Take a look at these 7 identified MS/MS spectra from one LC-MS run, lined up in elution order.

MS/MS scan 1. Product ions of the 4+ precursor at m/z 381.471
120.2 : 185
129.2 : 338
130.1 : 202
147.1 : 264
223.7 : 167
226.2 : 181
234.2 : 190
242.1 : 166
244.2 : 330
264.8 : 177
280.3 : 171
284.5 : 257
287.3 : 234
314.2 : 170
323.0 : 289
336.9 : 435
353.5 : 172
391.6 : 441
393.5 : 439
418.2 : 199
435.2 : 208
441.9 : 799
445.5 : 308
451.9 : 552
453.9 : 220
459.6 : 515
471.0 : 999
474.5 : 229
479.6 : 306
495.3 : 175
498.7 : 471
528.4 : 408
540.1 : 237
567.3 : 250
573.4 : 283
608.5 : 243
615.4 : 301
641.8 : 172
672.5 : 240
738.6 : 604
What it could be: {"LGHHLQVPIHFPK": "99%"}
Explained peaks:
120.2 imm. F
129.2 y1-H2O
147.1 y1
226.2 y2-H2O
244.2 y2
264.8 y4++
323.0 y8+++
391.6 y3
393.5 b7++
441.9 b8++
445.5 b4
451.9 y11+++
471.0 y12+++
498.7 b9++
528.4 y4
540.1 y9++
567.3 b10++
608.5 y10++
738.6 y6

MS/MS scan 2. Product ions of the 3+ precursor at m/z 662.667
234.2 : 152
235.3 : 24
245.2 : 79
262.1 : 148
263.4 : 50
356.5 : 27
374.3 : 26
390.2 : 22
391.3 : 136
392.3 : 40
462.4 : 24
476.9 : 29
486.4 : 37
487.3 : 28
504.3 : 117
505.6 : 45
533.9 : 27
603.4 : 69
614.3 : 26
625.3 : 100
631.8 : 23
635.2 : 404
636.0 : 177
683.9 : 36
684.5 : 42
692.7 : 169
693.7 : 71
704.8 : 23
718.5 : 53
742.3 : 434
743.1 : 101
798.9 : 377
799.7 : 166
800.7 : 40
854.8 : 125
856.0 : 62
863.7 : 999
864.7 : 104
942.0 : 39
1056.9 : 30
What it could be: {"NFELVDPSFQWHGPKGK": "90%"}
Explained peaks:
234.2 a2
245.2 b2-NH3
262.1 b2
374.3 b3-NH3
391.3 b3 or y10+++
486.4 y5
504.3 b4
603.4 b5
635.2 y11++
692.7 y12++
718.5 b6
742.3 y13++
798.9 y14++

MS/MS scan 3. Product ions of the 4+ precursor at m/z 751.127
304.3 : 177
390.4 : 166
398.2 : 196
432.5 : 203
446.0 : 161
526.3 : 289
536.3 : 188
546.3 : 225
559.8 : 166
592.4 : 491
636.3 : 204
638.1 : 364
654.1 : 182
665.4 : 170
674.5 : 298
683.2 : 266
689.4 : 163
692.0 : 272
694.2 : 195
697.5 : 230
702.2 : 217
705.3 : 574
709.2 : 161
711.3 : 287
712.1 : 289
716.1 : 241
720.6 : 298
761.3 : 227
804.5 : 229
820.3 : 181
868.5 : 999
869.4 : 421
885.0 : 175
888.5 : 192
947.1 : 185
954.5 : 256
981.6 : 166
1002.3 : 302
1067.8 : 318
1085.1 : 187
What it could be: {"KVPANEHTIQYTLPDGQQIYLC(+57.02)QER": "90%"}
Explained peaks:
304.3 y2
432.5 y3
592.4 y4
683.2 b12-H2O++
692.0 b12++
705.3 y5
804.5 b21+++
868.5 y6
869.4 y6 isotope
947.1 b17++
981.6 y7
1002.3 b18-H2O++
1067.8 b19++

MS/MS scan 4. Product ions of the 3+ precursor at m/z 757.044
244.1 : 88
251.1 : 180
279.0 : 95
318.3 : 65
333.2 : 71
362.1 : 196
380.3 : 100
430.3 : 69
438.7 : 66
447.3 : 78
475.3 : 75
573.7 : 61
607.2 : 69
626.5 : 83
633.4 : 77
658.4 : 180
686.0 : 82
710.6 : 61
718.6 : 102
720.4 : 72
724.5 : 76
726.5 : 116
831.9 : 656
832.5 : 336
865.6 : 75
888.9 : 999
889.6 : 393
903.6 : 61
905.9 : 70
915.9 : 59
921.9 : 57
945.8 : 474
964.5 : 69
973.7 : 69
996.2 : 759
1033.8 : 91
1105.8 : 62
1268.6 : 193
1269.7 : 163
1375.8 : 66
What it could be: {"DYTINPNAYLLDQKTGEWK": "90%"}
Explained peaks:
251.1 a2
279.0 b2
333.2 y2
362.1 b3-H2O
380.3 b3
475.3 b4-H2O
607.2 b5
726.5 y12++
831.9 y14++
888.9 y15++
889.6 b8
945.8 y16++
973.7 y8-H2O
996.2 y17++
1375.8 b12-H2O

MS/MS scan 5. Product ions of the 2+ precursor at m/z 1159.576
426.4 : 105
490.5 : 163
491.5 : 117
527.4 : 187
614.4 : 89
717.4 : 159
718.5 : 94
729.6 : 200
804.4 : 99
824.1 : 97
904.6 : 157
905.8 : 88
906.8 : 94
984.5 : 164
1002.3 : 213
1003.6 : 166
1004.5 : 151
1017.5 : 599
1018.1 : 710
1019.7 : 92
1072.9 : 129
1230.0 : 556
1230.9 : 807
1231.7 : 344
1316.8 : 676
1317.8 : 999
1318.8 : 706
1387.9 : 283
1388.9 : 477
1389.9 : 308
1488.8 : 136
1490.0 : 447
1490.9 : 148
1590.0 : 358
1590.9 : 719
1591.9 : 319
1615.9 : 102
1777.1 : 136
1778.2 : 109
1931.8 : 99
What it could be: {"GEVPC(+57.02)SVTTASPLDEATLTELK": "90%"}
Explained peaks:
490.5 y4
729.6 b7
904.6 y8
984.5 b10-H2O
1002.3 b10
1017.5 y19++
1019.7 y9
1230.0 y11
1316.8 y12
1387.9 y13
1488.8 y14
1590.0 y15

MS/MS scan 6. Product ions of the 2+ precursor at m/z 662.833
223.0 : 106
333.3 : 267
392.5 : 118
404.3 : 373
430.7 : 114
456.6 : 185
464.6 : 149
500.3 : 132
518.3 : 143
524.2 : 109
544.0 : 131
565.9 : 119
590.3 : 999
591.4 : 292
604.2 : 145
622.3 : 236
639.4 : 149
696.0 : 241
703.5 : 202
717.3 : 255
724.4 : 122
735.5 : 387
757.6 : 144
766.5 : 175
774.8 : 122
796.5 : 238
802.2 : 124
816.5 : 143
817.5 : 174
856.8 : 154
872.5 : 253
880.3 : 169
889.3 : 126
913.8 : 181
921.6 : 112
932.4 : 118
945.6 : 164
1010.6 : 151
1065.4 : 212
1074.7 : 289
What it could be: {"SYEELLWAWK": "99%"}
Explained peaks:
333.3 y2
404.3 y3
590.3 y4
591.4 y4 isotope
622.3 b5
703.5 y5
717.3 b6-H2O
735.5 b6
816.5 y6
921.6 b7
945.6 y7
1074.7 y8

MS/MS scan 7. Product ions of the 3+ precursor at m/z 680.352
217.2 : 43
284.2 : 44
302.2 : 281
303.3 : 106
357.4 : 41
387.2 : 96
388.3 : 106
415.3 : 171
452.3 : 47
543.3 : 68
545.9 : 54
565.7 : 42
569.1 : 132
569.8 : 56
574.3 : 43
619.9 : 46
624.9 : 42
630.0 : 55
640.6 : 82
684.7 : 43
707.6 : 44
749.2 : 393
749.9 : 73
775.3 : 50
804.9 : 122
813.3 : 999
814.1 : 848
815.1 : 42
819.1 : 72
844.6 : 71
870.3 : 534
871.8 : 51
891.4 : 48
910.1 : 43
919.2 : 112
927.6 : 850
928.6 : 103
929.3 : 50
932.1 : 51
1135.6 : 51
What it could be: {"DADIQNFVSFISKDAIQK": "90%"}
Explained peaks:
284.2 b3-H2O
302.2 b3
387.2 a4
388.3 y3
415.3 b4
543.3 b5
569.1 y10++
574.3 y5
749.2 y13++
813.3 y14++

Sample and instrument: Material from Sus scrofa domesticus was analysed. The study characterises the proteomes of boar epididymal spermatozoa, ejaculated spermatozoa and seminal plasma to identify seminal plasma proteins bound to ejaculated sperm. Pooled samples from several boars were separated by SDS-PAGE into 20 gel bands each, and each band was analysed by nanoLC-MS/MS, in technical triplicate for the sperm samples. Sample details: strain: Pietrain; material: epididymal spermatozoa; health: mature fertile; fraction: gel band 14; extract: SDS extraction, SDS-PAGE in-gel tryptic digest. Proteins were subjected to digestion with trypsin. These are CID spectra acquired on LTQ Orbitrap Velos. MS2 resolution: low (0.5 m/z tolerance).